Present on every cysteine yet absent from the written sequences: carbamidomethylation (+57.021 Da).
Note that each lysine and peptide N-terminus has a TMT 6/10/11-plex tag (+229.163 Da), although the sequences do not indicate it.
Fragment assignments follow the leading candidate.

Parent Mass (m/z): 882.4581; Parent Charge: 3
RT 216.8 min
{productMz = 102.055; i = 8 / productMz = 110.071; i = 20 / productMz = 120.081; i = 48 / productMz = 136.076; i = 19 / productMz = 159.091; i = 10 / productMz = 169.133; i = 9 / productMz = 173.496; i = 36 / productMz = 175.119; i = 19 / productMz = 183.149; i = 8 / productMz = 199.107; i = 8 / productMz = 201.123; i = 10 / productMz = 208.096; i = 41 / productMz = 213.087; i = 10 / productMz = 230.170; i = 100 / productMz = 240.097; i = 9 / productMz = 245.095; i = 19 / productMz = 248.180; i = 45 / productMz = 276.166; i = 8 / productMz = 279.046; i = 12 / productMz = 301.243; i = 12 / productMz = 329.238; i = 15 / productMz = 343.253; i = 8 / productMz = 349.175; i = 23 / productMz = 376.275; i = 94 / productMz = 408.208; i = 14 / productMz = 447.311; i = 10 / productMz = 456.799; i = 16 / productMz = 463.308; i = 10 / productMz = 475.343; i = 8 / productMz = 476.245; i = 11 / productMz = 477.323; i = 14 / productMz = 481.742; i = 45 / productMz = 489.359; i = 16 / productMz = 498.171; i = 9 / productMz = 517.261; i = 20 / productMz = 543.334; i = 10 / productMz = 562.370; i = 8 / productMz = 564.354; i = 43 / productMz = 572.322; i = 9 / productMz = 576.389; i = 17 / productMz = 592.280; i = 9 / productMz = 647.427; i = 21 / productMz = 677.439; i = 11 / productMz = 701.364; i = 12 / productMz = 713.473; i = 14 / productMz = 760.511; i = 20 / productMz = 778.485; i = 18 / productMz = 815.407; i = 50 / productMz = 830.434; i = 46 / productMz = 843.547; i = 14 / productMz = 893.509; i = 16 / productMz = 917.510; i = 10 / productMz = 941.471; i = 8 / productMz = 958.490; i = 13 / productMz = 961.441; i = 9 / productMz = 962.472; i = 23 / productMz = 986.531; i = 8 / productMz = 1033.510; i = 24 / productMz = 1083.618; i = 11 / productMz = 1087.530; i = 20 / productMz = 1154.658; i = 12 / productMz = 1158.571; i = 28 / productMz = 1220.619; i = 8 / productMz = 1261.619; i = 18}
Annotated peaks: 102.055 (immonium E), 120.081 (immonium F), 175.119 (y_1+), 230.170 (tag ion), 572.322 (b_3+), 701.364 (b_4+), 815.407 (b_5+), 830.434 (y_8+), 941.471 (y_9-NH3+), 958.490 (y_9+), 962.472 (b_6+), 1033.510 (b_7+), 1087.530 (y_10+), 1158.571 (y_11+), 1261.619 (b_9+)
Likeliest peptide: EVNENFAIDLIAEQPVSEVGSR
Assignment confidence: 0.98
Could also be: n/a
Mods: only the fixed ones; Molecular formula: C112[13C]4H186N29[15N]O40; Mass error: -0.8 ppm; Explained intensity: 33%; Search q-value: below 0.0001; Protein: NADH dehydrogenase [ubiquinone] iron-sulfur protein 6, mitochondrial (NDUFS6, A0A4X1THU2); Location: 61-82

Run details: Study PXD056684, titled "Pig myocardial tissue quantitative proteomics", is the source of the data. Sampled organism(s): Sus scrofa domesticus. Conditions of this sample: strain: Large White; material: myocardial tissue. The digesting enzyme was trypsin. Fragment spectra were generated by HCD and measured on Orbitrap Fusion.